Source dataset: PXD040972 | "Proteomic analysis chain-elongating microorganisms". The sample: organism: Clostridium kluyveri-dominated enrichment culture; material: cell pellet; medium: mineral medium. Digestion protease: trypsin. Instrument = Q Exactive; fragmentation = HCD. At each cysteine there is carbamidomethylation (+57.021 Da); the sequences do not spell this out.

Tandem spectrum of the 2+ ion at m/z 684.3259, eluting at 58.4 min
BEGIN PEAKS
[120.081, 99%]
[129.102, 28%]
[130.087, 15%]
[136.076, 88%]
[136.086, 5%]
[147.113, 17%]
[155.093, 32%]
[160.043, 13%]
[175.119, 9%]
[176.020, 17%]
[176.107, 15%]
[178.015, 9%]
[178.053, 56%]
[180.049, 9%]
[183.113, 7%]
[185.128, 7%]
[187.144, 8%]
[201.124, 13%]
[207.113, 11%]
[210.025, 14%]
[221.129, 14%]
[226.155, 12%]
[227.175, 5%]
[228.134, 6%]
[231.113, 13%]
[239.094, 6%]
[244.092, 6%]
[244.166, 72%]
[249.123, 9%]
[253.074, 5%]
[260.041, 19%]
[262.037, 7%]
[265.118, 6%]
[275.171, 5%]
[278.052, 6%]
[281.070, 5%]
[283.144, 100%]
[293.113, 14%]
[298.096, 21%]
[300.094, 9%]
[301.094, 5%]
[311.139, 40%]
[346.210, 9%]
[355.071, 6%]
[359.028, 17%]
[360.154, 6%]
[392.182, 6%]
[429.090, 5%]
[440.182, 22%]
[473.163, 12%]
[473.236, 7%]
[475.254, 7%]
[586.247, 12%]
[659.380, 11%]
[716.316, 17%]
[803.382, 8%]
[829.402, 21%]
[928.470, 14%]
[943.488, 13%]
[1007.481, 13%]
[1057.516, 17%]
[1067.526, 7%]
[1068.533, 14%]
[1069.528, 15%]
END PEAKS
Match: FYEVLNENDPK
Probability correct: 0.99
Modifications: none
Calculated monoisotopic mass: 1366.6405 Da
Mass error: -2.4 ppm
Bond coverage: 7 of 10
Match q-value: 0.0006
Stretches of unproven order: F1-Y2, N6-E7, N8-D9
What each peak is: y1 +K 147.113, y2 +P 244.166, y4 +ND 473.236, y6 +NE 716.316, y7 +L 829.402, y8 +V 928.470, y9 +E 1057.516, b2 +FY 311.139, b3 +E 440.182, y1-H2O 129.102, y1-NH3 130.087, y2-H2O 226.155, a2 283.144, internal LN 228.134, internal NE 244.092, internal YE-CO 265.118, internal YE 293.113, internal YEV 392.182, internal NEND 473.163, F immonium 120.081, Y immonium 136.076